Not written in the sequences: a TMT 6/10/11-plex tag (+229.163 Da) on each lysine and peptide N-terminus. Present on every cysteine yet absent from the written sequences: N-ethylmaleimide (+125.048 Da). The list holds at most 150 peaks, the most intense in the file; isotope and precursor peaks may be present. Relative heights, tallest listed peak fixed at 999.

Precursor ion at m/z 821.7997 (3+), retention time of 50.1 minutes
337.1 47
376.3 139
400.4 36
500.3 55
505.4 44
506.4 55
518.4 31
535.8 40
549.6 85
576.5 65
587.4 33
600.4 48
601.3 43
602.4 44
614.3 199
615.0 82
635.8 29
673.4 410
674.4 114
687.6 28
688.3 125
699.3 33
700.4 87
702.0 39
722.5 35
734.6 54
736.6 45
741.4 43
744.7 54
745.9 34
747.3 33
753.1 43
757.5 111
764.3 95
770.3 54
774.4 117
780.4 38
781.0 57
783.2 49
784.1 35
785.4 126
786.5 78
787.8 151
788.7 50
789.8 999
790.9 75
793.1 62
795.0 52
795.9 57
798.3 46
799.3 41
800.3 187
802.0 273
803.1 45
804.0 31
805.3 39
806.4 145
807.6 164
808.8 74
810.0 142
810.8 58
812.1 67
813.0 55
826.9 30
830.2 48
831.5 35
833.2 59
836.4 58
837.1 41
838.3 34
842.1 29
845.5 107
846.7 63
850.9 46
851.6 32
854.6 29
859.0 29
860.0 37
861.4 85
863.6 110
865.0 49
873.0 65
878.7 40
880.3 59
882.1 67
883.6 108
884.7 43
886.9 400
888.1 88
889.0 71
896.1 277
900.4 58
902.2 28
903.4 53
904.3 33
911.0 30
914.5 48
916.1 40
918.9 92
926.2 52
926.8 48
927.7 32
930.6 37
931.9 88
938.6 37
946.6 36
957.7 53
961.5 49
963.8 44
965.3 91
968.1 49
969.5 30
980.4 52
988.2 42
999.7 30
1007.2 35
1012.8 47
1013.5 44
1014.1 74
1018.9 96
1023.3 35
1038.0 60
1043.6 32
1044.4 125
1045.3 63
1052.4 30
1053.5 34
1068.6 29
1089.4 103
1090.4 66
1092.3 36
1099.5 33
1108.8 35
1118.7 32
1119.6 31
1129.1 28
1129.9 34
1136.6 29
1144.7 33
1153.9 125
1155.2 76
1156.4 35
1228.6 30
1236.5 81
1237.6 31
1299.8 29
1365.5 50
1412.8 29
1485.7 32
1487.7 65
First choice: KIPTTVEFCSTPAEK
Confidence in the match: confident
Also possible: nothing close
Elemental formula: C103[13C]12H186N21[15N]3O32S
Monoisotopic mass: 2462.3699 Da
Error: +3.0 ppm
Share of listed intensity explained: 27%
Backbone bonds with an ion: 10 of 14
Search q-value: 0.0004
Organism: Mus musculus
Measured neutral mass: 2462.377 Da
Order not fixed by the main ion series: P3-T5, V6-E7, P12-A13
Assigned peaks: y1 (376.3), y2 (505.4), b1 (587.4), b7++ (614.3), y4 (673.4), y4 M+1 (674.4), b8++ (688.3), b2 (700.4), y5-NH3 (757.5), y5 (774.4), b9++ (802.0), b10++ (845.5), y6 (861.4), b11-H2O++ (886.9), b11++ (896.1), b5 (999.7), b14++ (1044.4), y7 (1089.4), y7 M+1 (1090.4), y8 (1236.5), y8 M+1 (1237.6)

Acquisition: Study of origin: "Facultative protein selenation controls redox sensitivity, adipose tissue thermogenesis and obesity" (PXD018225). The sample was taken from Mus musculus. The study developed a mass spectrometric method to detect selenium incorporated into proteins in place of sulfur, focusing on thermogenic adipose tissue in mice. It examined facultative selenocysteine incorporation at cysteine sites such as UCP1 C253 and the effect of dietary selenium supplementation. The digest was prepared with trypsin. Instrument: LTQ Orbitrap Velos, CID. Expect fragment mass errors of up to 0.5 m/z.